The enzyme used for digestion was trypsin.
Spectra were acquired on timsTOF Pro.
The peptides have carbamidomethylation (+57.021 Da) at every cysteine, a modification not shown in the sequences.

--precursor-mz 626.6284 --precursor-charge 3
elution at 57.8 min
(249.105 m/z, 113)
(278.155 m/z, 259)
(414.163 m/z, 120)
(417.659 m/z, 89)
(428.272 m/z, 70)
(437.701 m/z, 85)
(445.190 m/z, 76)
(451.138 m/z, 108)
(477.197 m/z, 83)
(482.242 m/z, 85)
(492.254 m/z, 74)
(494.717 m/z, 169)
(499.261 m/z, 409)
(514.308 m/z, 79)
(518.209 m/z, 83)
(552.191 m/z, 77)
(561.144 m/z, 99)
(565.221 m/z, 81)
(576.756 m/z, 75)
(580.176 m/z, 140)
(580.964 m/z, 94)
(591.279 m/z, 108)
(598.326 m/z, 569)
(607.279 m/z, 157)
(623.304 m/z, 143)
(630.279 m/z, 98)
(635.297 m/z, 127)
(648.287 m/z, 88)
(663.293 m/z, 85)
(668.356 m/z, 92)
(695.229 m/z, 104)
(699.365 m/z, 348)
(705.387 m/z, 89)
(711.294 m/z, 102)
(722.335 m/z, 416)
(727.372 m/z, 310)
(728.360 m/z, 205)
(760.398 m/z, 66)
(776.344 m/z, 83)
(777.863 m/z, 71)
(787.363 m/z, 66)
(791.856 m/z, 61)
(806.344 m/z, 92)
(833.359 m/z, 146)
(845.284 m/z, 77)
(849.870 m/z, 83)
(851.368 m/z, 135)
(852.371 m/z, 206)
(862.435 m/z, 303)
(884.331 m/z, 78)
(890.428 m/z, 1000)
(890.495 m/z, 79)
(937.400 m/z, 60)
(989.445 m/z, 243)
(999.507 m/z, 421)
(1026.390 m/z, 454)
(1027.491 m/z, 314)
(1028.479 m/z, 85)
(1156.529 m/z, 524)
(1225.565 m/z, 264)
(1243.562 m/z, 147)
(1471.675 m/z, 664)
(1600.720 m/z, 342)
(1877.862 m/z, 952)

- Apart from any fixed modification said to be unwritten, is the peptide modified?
  No modification to report.

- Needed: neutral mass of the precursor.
  Computed: 1876.863 Da. Method: (m/z − 1.00728) × 3.

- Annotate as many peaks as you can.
  890.428	b7+
1877.862	prec+
1471.675	b12+
598.326	b5+
1156.529	b9+
722.335	y6+
499.261	b4+
1600.720	b13+
1027.491	b8+
727.372	b6+
862.435	a7+
1225.565	b10-H2O+
278.155	y2+
852.371	y14-H2O++
494.717	y8++
1243.562	b10+
833.359	y7-H2O+
851.368	y7+
635.297	y5+
482.242	b4-NH3+
445.190	int. ESID
791.856	b13-H2O++

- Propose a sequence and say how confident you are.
  1) RLNDVEYHESIDEMK - 99%

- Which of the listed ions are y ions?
  y2, y5, y6, y7 and y8.